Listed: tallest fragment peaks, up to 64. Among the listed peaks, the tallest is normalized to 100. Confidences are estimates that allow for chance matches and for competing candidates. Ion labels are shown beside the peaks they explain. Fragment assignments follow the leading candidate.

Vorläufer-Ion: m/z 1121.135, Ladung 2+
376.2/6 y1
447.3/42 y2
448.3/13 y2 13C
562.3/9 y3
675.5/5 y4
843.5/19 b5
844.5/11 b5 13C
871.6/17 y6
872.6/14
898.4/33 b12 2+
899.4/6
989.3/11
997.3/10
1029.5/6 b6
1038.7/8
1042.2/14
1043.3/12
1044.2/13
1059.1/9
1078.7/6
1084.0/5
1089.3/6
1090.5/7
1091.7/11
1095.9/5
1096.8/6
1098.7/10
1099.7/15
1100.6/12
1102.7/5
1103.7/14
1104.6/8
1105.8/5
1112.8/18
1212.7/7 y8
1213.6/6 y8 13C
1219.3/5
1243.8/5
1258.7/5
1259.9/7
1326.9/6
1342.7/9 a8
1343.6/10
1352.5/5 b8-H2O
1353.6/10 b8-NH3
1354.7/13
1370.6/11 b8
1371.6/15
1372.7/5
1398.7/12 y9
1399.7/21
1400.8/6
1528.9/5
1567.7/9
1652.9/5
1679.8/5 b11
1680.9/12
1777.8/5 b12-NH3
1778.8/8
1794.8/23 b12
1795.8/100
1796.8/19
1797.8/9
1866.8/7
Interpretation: [+229.1629]-RNTLEWC[+125.0477]LPVIDAK[+229.1629]
Match probability: 99%
Modified residues: a TMT 6/10/11-plex tag on the N-terminus, N-ethylmaleimide on C7 and a TMT 6/10/11-plex tag on K14; Calculated mass: 2240.2393 Da; Cleavages seen: 7 of 13; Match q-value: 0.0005; Observed mass: 2240.255 Da; Order taken from the database: R1-E5, C7-L8, P9-V10

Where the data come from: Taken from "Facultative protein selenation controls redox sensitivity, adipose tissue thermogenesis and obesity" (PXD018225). This one is from Mus musculus. Enzymatic digestion was performed using trypsin. Fragmentation was carried out by CID, with LTQ Orbitrap Velos as the instrument. Fragment masses are of low resolution, good to about 0.5 m/z.